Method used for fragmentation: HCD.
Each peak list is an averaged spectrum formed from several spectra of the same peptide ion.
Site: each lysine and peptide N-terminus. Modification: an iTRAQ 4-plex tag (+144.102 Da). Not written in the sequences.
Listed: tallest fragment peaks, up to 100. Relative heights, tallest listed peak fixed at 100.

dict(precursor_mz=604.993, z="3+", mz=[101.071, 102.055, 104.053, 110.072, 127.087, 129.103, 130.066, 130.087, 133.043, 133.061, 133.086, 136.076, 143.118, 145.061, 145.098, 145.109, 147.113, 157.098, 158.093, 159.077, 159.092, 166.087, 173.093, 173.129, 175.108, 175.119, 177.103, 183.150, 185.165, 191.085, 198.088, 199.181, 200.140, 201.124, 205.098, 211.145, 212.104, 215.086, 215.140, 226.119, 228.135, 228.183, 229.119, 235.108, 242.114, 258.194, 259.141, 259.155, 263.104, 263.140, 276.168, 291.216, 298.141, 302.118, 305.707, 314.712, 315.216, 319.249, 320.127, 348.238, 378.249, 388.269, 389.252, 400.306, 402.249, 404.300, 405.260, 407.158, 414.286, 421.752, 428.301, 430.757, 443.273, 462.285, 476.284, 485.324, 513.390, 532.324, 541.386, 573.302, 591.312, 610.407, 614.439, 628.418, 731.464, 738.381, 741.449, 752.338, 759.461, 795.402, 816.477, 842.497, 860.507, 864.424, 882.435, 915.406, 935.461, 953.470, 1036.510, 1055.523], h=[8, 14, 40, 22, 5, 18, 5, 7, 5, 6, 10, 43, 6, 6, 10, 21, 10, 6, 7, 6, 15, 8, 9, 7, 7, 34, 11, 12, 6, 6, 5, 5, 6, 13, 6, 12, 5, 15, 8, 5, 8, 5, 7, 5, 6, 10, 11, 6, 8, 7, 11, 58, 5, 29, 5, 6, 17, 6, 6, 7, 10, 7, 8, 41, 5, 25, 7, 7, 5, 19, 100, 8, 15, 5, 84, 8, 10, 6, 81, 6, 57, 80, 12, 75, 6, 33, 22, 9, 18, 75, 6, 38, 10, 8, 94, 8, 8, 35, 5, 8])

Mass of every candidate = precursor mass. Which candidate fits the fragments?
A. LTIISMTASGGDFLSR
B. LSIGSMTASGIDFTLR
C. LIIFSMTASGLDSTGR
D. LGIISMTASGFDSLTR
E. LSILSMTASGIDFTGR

D, which is LGIISMTASGFDSLTR.

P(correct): 99%
Fragment matches: 175.119 (y(1)); 276.168 (y(2)); 389.252 (y(3)); 476.284 (y(4)); 591.312 (y(5)); 738.381 (y(6)); 795.402 (y(7)); 882.435 (y(8)); 953.470 (y(9)); 258.194 (b(1)); 315.216 (b(2)); 428.301 (b(3)); 541.386 (b(4)); 628.418 (b(5)); 759.461 (b(6)); 860.507 (b(7)); 158.093 (y(1)-NH3); 259.141 (y(2)-NH3); 573.302 (y(5)-H2O); 864.424 (y(8)-H2O); 935.461 (y(9)-H2O); 1036.510 (y(10)-H2O); 610.407 (b(5)-H2O); 741.449 (b(6)-H2O); 842.497 (b(7)-H2O); 400.306 (a(3)); 513.390 (a(4)); 731.464 (a(6)); 145.061 (SG internal); 145.098 (TA-CO internal); 159.077 (AS internal); 173.093 (TA internal); 173.129 (IS-CO internal); 177.103 (GF-CO internal); 201.124 (IS internal); 205.098 (GF internal); 215.140 (LT internal); 235.108 (FD-CO internal); 263.104 (FD internal); 302.118 (SMT-H2O internal); 320.127 (SMT internal); 407.158 (SGFD internal); 104.053 (Imm-M); 145.109 (cleaved tag)